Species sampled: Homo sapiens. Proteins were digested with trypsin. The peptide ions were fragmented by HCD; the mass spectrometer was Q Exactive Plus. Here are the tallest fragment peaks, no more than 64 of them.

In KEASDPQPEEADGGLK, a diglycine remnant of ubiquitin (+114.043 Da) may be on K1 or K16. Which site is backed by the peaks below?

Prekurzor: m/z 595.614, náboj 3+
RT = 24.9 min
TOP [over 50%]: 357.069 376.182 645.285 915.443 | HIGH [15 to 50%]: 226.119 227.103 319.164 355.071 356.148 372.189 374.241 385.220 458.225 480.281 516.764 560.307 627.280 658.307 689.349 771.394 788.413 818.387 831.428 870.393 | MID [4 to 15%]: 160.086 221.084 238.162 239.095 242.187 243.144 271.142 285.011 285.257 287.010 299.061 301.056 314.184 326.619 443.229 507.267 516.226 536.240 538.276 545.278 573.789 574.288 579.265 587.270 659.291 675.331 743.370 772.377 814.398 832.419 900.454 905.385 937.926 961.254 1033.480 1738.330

Localized to K1: K[GG]EASDPQPEEADGGLK. A fit to y9++ at 458.225, b5+ at 645.285 and y9+ at 915.443 is obtained with K1 and not with K16.

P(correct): 99%
Peak assignments:
242.187  y2-H2O+
356.148  int. PEE
372.189  b2+
374.241  y4+
443.229  b3+
458.225  y9++
560.307  y6+
627.280  b5-H2O+
645.285  b5+
689.349  y7+
818.387  y8+
870.393  b7+
915.443  y9+